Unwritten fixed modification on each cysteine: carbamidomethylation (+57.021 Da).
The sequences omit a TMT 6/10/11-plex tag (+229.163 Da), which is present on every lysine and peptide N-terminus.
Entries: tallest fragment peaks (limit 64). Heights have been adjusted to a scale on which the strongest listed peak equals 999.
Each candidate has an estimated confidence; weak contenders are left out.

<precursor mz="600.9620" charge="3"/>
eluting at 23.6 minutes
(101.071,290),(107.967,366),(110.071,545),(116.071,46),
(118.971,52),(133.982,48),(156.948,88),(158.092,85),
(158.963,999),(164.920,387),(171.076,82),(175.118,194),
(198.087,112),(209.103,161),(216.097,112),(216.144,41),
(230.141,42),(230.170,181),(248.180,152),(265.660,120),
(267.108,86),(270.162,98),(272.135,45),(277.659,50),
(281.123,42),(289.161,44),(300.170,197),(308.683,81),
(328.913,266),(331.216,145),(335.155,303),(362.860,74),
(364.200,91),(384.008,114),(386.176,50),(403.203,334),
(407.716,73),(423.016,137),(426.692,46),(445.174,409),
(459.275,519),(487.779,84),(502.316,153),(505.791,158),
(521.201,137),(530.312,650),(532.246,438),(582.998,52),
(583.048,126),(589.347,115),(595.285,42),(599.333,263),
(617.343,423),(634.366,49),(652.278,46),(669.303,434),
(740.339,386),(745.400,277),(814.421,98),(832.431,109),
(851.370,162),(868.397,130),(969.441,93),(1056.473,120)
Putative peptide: TQASQSTQAHENNR, 99%
PTMs: only the fixed ones
Chemical formula: C68[13C]4H118N25[15N]O28
Calculated mass: 1799.8713 Da
Intensity explained: 60%
Cleavages seen: 13 of 13
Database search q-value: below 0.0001
Source protein: Coronin-7 (Coro7, Q9D2V7)
Protein positions: 201-214
Species: Mus musculus
Residues the ladder does not order: none
Assignments: {"530.312": "b(3)", "110.071": "imm H", "459.275": "b(2)", "532.246": "y(4)", "669.303": "y(5)", "617.343": "b(4)", "740.339": "y(6)", "403.203": "y(3)", "335.155": "y(5) 2+", "101.071": "imm Q", "745.400": "b(5)", "599.333": "b(4)-H2O", "175.118": "y(1)", "230.170": "cleaved tag", "851.370": "y(7)-NH3", "209.103": "internal AH", "502.316": "a(3)", "331.216": "b(1)", "868.397": "y(7)", "1056.473": "y(9)", "589.347": "a(4)", "198.087": "internal SQ-H2O", "216.097": "internal SQ", "832.431": "b(6)", "814.421": "b(6)-H2O", "969.441": "y(8)", "267.108": "internal HE", "158.092": "y(1)-NH3", "386.176": "y(3)-NH3", "652.278": "y(5)-NH3", "272.135": "y(2)-NH3", "289.161": "y(2)", "595.285": "prec-NH3 3+"}

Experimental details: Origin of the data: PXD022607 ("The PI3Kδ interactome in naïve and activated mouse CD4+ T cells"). Sample origin: Mus musculus. Recorded for this sample: material: CD4+ T cell blasts; extract: streptavidin affinity purification; mixed: p110δ-AviTag vs control pull-down, unstimulated vs TCR-stimulated. Cleavage enzyme: trypsin. These are HCD spectra acquired on Q Exactive Plus.